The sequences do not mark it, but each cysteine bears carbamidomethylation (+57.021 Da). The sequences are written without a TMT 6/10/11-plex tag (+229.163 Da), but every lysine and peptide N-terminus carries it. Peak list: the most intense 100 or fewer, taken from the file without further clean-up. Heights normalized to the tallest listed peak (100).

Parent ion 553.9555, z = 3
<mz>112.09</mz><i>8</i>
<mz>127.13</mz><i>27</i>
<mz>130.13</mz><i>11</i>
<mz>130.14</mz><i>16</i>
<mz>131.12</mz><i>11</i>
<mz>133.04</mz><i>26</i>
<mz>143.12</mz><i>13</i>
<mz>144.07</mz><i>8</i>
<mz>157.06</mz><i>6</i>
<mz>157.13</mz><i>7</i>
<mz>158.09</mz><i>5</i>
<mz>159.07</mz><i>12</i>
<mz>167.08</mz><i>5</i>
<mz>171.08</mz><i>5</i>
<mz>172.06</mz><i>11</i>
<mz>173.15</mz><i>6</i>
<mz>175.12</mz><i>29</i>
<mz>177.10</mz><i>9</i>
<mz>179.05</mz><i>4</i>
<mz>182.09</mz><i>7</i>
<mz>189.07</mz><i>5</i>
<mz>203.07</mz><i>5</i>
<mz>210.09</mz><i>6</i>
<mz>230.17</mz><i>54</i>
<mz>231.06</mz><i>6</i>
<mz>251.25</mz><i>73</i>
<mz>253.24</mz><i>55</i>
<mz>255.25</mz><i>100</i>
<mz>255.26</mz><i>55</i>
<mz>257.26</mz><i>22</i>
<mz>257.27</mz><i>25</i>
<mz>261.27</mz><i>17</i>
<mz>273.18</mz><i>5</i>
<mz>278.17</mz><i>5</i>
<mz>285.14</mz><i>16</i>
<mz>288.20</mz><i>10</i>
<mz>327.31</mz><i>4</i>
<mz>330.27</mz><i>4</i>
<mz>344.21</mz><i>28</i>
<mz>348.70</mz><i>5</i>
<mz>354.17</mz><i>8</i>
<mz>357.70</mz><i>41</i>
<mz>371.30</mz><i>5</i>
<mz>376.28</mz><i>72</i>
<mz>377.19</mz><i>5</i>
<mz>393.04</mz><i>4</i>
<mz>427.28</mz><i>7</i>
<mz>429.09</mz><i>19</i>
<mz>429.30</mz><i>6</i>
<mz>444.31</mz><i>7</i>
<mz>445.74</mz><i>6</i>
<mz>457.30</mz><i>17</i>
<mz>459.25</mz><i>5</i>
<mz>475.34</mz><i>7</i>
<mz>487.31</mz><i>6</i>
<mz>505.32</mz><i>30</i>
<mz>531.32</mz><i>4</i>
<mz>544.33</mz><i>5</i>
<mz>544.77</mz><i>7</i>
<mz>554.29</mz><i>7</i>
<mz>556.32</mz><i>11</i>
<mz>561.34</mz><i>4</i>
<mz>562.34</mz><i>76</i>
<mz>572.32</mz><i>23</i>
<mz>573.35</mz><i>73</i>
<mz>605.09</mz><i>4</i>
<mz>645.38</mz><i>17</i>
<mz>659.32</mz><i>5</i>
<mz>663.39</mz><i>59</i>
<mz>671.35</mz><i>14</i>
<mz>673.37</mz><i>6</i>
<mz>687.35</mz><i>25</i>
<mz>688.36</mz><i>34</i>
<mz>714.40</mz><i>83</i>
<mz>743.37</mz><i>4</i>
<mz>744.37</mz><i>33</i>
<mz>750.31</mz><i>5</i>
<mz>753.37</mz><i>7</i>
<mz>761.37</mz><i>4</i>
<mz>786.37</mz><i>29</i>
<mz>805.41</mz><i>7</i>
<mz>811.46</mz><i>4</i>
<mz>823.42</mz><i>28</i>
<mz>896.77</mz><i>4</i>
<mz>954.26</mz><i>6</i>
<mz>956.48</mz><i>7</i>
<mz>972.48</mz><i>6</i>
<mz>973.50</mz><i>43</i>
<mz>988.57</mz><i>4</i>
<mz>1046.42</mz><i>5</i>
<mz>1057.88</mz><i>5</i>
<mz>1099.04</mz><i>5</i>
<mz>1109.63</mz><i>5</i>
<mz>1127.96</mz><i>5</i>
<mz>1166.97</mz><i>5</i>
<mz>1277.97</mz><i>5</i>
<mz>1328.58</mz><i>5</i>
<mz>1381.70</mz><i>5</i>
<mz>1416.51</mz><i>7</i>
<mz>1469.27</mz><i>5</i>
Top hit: NLDDGLDDERLR (55%) or NLDDGIDDERLR (40%)
I/L variants: identical fragment masses.
Peaks accounted for, assuming the first: [(175.12, "y1"), (288.20, "y2"), (444.31, "y3"), (573.35, "y4"), (973.50, "y8"), (544.77, "y9(2+)"), (344.21, "b1"), (457.30, "b2"), (572.32, "b3"), (687.35, "b4"), (744.37, "b5"), (972.48, "b7"), (743.37, "b11(2+)"), (158.09, "y1-NH3"), (427.28, "y3-NH3"), (556.32, "y4-NH3"), (278.17, "y4-H2O(2+)"), (671.35, "y5-NH3"), (786.37, "y6-NH3"), (956.48, "y8-NH3"), (429.30, "a2"), (544.33, "a3"), (112.09, "imm R-NH3"), (230.17, "tag ion"), (127.13, "reporter ion"), (130.13, "reporter ion"), (130.14, "reporter ion")]

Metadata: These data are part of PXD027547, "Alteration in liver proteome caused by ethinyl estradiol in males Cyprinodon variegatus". Species: Cyprinodon variegatus. Conditions of this sample: run type: fraction series; material: liver; sex: male; TMT mix: 5 ethinyl estradiol 100 ng/L pools and 5 solvent control (DMSO) pools; time: 7 days exposure. enzyme=trypsin. The peptides were measured on LTQ Orbitrap Elite.